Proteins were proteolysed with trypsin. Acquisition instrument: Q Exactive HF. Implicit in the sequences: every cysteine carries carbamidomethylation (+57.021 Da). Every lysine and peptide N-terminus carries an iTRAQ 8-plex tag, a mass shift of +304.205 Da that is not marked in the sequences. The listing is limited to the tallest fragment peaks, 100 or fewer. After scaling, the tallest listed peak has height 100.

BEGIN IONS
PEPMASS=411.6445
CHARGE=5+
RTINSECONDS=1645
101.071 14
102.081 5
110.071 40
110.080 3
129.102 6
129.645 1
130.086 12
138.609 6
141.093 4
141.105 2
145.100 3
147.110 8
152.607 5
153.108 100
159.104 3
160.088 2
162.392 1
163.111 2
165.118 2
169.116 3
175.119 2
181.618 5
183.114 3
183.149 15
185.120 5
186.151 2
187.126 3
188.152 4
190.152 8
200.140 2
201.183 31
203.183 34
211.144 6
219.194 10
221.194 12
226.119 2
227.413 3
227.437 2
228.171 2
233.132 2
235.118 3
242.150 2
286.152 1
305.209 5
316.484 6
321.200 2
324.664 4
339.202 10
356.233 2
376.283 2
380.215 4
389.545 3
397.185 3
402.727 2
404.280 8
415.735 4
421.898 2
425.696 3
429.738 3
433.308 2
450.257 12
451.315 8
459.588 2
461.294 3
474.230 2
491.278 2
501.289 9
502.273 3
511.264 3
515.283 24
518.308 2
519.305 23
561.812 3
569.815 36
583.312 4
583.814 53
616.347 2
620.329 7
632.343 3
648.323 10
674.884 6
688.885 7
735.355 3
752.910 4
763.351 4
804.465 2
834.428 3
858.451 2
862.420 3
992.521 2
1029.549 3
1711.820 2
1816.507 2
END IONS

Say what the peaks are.
451.315 y_1, 404.280 b_1, 519.305 b_2, 804.465 b_4, 402.727 b_4²⁺, 1029.549 b_6, 515.283 b_6²⁺, 583.814 b_7²⁺, 389.545 b_7³⁺, 632.343 b_8²⁺, 421.898 b_8³⁺, 688.885 b_9²⁺, 459.588 b_9³⁺, 752.910 b_10²⁺, 502.273 b_10³⁺, 433.308 y_1-H2O, 501.289 b_2-H2O, 376.283 a_1, 339.202 internal-PLQ, 511.264 internal-ERPQ, 101.071 Q immonium, 110.071 H immonium, 305.209 cleaved tag

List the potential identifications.
VDERPQHPLQVK (confidence 0.99)

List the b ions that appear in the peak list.
b1, b2, b4, b6, b7, b8, b9 and b10.

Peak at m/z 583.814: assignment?
For m/z 583.814, the assignment is b_7²⁺: the first 7 residues (VDERPQH), charge 2+.

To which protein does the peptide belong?
Phosphatidylethanolamine-binding protein 1 (A0A8C2RC00), residues 17 to 28; number of other genes with the same peptide: 2.